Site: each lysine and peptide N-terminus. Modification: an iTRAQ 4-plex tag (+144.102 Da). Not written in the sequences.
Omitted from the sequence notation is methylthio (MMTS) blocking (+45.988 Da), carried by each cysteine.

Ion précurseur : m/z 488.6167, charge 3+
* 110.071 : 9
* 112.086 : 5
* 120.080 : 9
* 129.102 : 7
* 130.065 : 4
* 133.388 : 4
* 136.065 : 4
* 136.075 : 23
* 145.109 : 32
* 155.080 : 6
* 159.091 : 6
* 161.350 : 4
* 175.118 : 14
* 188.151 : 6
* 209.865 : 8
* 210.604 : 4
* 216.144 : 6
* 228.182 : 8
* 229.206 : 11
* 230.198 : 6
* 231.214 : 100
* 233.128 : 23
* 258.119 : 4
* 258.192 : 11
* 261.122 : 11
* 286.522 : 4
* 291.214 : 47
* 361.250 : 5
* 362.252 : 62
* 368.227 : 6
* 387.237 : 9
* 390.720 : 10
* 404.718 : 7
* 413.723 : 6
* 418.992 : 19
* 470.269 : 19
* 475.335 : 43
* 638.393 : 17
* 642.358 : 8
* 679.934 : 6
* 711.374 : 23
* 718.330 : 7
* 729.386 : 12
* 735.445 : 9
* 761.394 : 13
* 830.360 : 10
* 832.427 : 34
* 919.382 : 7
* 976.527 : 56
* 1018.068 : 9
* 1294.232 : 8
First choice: IETPGSPYLAK
ID confidence: very strong
Competing matches: none
Formula: C62[13C]6H110N14[15N]2O19
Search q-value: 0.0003
Marked peaks:
* 110.071 : 9 = ?
* 112.086 : 5 = ?
* 120.080 : 9 = ?
* 129.102 : 7 = ?
* 130.065 : 4 = ?
* 133.388 : 4 = ?
* 136.065 : 4 = ?
* 136.075 : 23 = imm(Y)
* 145.109 : 32 = cleaved tag
* 155.080 : 6 = ?
* 159.091 : 6 = ?
* 161.350 : 4 = ?
* 175.118 : 14 = ?
* 188.151 : 6 = ?
* 209.865 : 8 = ?
* 210.604 : 4 = ?
* 216.144 : 6 = ?
* 228.182 : 8 = ?
* 229.206 : 11 = ?
* 230.198 : 6 = a1
* 231.214 : 100 = ?
* 233.128 : 23 = ?
* 258.119 : 4 = ?
* 258.192 : 11 = b1
* 261.122 : 11 = ?
* 286.522 : 4 = ?
* 291.214 : 47 = y1
* 361.250 : 5 = ?
* 362.252 : 62 = y2
* 368.227 : 6 = y5^2
* 387.237 : 9 = b2
* 390.720 : 10 = ?
* 404.718 : 7 = ?
* 413.723 : 6 = ?
* 418.992 : 19 = ?
* 470.269 : 19 = b3-H2O
* 475.335 : 43 = y3
* 638.393 : 17 = y4
* 642.358 : 8 = b5
* 679.934 : 6 = ?
* 711.374 : 23 = b6-H2O
* 718.330 : 7 = ?
* 729.386 : 12 = b6
* 735.445 : 9 = y5
* 761.394 : 13 = ?
* 830.360 : 10 = ?
* 832.427 : 34 = ?
* 919.382 : 7 = ?
* 976.527 : 56 = ?
* 1018.068 : 9 = ?
* 1294.232 : 8 = ?

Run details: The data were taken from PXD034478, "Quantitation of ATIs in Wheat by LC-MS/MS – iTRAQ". Organisms in this study: Triticum aestivum and Triticum turgidum subsp. durum. Amylase/trypsin inhibitors (ATIs) were silenced in common wheat (Bobwhite, by RNAi) and durum wheat (Svevo, by CRISPR-Cas9 editing), and controls and silenced lines were compared by several LC-MS/MS quantitation approaches. In this iTRAQ dataset each durum or common wheat repetition combined the control cultivar (two channels) and one silenced line (two channels) in a 4-plex, fractionated into 12 high-pH fractions. The protein sample was treated with trypsin for digestion. Instrument: Q Exactive HF.